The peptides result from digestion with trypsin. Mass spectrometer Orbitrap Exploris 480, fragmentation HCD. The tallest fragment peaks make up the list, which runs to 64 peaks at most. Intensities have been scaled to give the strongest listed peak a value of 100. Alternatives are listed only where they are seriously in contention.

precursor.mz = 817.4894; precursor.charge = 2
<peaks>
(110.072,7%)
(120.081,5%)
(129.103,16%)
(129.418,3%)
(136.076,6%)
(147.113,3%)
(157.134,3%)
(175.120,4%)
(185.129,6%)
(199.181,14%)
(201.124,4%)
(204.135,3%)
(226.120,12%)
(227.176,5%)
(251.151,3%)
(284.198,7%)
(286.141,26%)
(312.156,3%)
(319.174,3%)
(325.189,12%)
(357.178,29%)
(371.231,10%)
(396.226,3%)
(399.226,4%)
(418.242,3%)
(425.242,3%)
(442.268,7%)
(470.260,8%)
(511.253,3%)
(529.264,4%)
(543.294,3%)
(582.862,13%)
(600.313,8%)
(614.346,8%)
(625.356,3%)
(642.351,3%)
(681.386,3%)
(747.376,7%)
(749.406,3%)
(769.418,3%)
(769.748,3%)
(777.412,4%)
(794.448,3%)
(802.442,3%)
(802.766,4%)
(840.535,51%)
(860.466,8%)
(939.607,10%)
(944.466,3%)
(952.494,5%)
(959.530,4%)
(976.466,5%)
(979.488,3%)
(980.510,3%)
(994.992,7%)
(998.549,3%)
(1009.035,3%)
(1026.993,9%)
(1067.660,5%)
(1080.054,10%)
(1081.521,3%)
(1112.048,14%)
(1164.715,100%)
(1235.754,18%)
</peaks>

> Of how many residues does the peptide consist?
Length: 16 residues.

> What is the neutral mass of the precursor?
1632.964 Da, where the mass equals 2 times (m/z − 1.00728).

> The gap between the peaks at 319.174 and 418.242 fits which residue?
The gap comes to 99.068. The residue that fits is valine (V), residue mass 99.068.

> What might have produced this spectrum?
IGDIAPQVPVILVSGR 0.99

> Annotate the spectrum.
175.12 is y1; 319.17 is y3; 418.24 is y4; 840.54 is y8; 939.61 is y9; 1067.66 is y10; 1164.72 is y11; 582.86 is y11^2; 1235.75 is y12; 286.14 is b3; 399.23 is b4; 470.26 is b5; 794.45 is b8; 777.41 is b8-NH3; 371.23 is a4; 442.27 is a5; 157.13 is int IA-CO; 185.13 is int IA; 199.18 is int IL-CO; 226.12 is int PQ; 227.18 is int IL; 325.19 is int PQV; 357.18 is int GDIA; 396.23 is int APQV